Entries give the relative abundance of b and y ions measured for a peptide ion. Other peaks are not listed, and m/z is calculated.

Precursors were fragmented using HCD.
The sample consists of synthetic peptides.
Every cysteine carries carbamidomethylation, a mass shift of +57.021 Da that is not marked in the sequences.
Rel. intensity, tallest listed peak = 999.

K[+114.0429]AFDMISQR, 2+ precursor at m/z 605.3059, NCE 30
175.119 70 y1
303.178 40 y2
314.182 210 b2
390.210 260 y3
461.251 150 b3
503.294 130 y4
576.278 60 b4
634.334 270 y5
707.318 50 b5
749.361 330 y6
820.402 70 b6
896.429 999 y7
967.467 400 y8

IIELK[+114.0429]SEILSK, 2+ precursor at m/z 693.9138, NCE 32
147.113 130 y1
227.175 480 b2
234.145 290 y2
347.229 200 y3
356.218 340 b3
459.766 40 y7^2+
460.313 120 y4
469.302 50 b4
516.308 140 y8^2+
580.830 60 y9^2+
589.356 100 y5
637.372 190 y10^2+
676.388 539 y6
711.440 30 b5
798.472 50 b6
918.525 440 y7
927.515 120 b7
1031.609 440 y8
1040.599 90 b8
1160.652 999 y9
1273.736 80 y10

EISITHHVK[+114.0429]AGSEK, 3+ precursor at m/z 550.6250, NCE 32
147.113 100 y1
243.134 50 b2
276.155 20 y2
363.187 30 y3
416.730 20 y7^2+
420.209 70 y4
485.259 120 y8^2+
491.246 100 y5
544.298 20 b5
553.789 210 y9^2+
604.313 509 y10^2+
660.855 120 y11^2+
704.371 999 y12^2+
733.384 140 y6
752.381 20 b13^2+
760.913 30 y13^2+
832.452 130 y7
917.484 30 b8
969.511 220 y8
1106.570 30 y9
1207.618 30 y10

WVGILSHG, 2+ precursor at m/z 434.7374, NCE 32
213.098 999 y2
286.155 120 b2
300.130 789 y3
343.176 60 b3
413.214 350 y4
526.298 140 y5
583.320 699 y6
682.388 260 y7

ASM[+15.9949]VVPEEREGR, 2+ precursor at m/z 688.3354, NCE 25
175.119 100 y1
232.140 859 y2
306.112 260 b3
405.180 519 b4
436.715 430 y7^2+
486.249 230 y8^2+
504.249 529 b5
517.284 340 y4
609.301 70 y10^2+
646.327 440 y5
730.344 80 b7
872.422 999 y7
971.490 60 y8
1144.530 549 b10
1201.552 70 b11